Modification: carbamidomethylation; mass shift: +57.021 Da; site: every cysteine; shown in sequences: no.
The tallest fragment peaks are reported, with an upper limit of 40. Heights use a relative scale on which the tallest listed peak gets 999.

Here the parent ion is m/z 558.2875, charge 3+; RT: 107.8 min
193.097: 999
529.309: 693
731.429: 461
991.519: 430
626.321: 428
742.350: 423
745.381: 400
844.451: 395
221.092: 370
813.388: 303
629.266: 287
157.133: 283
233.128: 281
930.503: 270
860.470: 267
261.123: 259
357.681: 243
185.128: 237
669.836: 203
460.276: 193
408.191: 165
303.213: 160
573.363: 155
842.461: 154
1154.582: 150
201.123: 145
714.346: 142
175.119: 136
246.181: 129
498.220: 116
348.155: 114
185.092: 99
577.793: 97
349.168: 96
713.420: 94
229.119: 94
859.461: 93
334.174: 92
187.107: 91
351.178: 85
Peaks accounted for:
246.181  y2 +VK
460.276  y4 +DV
573.363  y5 +L
731.429  y7 +GT
860.470  y8 +E
351.178  b4
629.266  b6 +YD
742.350  b7 +L
813.388  b8 +A
714.346  b14^2+
713.420  y7-H2O
842.461  y8-H2O
Call: GGVHYDLAEGTLDVVK, firm
Calculated monoisotopic mass: 1671.8468 Da; Precursor error: -3.7 ppm; Share of listed intensity explained: 27%; Backbone bonds with an ion: 8 of 15; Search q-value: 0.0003; Protein: NADH-quinone oxidoreductase subunit C/D 2 (nuoC2, O67335); Position in protein: 349-364; Taxon: Aquifex aeolicus; Measured neutral mass: 1671.841 Da; Termini: one end was not made by the enzyme; Residues whose order the peaks leave open: G1-H4, Y5-D6, G10-T11, D13-V14, V15-K16

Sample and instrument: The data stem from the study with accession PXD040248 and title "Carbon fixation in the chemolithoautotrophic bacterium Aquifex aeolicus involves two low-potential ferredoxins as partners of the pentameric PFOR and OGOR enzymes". Species sampled: Aquifex aeolicus. Experimental condition: strain: VF5; material: cells; medium: SME mineral medium with thiosulfate under H2/CO2; time: late exponential phase; extract: total protein extract (5% SDS), S-Trap digestion. Protease used: trypsin. Tandem mass spectra were obtained on Q Exactive by means of HCD fragmentation.